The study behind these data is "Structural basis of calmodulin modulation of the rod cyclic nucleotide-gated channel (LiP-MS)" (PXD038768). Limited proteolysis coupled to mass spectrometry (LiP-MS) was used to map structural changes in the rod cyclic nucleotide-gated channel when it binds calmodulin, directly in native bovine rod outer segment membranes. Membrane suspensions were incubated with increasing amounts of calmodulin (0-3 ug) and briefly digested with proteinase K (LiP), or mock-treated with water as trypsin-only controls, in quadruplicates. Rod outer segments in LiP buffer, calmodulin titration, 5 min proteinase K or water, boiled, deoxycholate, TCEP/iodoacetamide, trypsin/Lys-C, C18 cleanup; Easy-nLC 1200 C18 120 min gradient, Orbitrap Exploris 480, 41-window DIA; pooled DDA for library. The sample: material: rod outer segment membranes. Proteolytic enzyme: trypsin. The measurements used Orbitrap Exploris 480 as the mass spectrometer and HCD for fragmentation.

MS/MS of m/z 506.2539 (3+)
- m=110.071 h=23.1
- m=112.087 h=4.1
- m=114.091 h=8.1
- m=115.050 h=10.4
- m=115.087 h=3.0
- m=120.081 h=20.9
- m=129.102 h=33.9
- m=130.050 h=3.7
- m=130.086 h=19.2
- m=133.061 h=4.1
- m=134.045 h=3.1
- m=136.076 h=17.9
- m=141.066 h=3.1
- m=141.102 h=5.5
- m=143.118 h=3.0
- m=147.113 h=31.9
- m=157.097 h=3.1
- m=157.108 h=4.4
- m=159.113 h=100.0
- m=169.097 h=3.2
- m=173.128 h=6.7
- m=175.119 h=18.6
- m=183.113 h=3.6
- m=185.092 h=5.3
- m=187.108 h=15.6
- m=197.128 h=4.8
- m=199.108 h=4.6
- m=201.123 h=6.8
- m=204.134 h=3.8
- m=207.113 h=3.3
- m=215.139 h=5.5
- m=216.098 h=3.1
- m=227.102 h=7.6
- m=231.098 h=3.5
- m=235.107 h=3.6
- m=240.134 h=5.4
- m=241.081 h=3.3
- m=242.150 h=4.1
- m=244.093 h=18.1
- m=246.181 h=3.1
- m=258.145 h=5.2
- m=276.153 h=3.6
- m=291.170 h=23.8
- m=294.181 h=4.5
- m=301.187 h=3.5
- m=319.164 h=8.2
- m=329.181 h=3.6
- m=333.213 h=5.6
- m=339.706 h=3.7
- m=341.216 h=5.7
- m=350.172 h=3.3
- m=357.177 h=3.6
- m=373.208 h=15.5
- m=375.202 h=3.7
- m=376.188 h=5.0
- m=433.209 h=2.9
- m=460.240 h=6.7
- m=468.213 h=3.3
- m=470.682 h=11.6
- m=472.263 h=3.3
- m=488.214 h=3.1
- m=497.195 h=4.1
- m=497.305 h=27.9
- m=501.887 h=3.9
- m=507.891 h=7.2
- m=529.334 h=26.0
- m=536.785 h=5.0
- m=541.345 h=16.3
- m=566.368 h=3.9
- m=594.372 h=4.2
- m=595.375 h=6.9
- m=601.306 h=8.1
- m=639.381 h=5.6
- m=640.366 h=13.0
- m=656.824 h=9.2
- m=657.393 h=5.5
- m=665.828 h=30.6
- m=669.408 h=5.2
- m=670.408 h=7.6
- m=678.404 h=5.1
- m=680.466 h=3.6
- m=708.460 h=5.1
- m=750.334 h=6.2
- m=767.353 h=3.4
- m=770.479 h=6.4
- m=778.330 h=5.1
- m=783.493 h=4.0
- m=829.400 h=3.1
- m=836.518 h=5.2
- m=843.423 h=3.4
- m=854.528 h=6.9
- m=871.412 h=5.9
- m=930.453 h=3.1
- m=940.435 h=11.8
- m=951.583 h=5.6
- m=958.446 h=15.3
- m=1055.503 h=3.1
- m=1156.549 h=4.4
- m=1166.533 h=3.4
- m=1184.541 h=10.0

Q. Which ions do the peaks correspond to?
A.
112.09,R-NH3 immonium
129.10,y1-H2O
130.09,y1-NH3
147.11,y1
159.11,a2
169.10,b2-H2O
187.11,b2
258.15,y2-H2O
276.15,y2
373.21,y3
460.24,y4
472.26,y8++
536.79,y9++
601.31,y10++
656.82,y11-H2O++
665.83,y11++

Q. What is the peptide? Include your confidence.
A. SVEEEDRVLSPEK [99%]